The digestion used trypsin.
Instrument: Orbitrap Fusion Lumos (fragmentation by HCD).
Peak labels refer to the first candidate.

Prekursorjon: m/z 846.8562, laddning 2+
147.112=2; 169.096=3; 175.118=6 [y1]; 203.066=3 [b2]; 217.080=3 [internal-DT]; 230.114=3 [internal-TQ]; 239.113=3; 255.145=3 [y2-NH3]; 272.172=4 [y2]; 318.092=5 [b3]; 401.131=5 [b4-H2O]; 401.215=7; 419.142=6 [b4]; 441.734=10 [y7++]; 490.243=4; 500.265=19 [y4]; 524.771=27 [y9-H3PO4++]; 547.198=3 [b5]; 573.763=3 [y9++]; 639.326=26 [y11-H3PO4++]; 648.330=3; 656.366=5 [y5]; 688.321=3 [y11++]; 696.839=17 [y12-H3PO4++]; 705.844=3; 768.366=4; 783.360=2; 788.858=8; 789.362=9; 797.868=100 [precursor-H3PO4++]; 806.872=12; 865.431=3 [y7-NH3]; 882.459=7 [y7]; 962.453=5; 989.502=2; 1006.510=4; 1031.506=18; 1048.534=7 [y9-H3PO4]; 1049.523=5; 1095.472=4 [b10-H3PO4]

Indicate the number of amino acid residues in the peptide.
14 residues long.

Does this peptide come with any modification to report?
Yes, this peptide has phosphorylation on S7.

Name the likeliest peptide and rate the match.
SDDTQPS[Phospho]PERPMPR
Chance of being right: 99%

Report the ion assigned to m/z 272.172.
m/z 272.172 is due to y2, that is, the last 2 residues (PR), charge 1+.

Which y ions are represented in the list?
y1, y2, y4, y5, y7, y9 and y11.

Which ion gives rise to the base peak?
The peak at m/z 797.868 is precursor-H3PO4++: the whole peptide after loss of phosphoric acid.